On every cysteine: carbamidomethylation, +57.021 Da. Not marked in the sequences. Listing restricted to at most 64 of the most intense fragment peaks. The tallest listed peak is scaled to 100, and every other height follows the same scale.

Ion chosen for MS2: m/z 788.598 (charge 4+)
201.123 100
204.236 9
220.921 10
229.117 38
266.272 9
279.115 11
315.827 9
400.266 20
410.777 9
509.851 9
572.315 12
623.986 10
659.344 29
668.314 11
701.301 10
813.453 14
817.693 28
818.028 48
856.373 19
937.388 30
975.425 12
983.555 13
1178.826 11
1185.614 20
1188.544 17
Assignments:
* 400.266 = y3 +KPR
* 572.315 = y5 +GD
* 659.344 = y6 +S
* 1188.544 = y11
* 668.314 = y12²⁺ +F
* 817.693 = y21³⁺
* 937.388 = y24³⁺ +DED
* 229.117 = b2 +DL
* 701.301 = b6
* 201.123 = a2
* 818.028 = y21³⁺ iso1
Interpretation: DLLDEDPEDHFFVDEFGDEEVSGDKPR
Est. probability: 0.90
Modified residues: none; Monoisotopic mass: 3150.3578 Da; Matched intensity: 67%; Backbone bonds with an ion: 8 of 26; Source protein: Uncharacterized protein (MSMEG_5517, A0R3L6); Location: 457-483; Measured neutral mass: 3150.363 Da; Order not fixed by the main ion series: D1-L2, D4-D6, P7-E15, G17-V21, G23-D24, K25-R27

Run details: Species of origin: Mycolicibacterium smegmatis. Sample details: material: cells; genotype: wild type (untagged); time: stationary phase (24 h); medium: Middlebrook 7H9 with 0.2% glycerol and 0.05% Tween 80; extract: anti-FLAG immunoprecipitation eluate. Enzyme used for proteolysis: trypsin. Data were collected with HCD fragmentation on Orbitrap Fusion Lumos.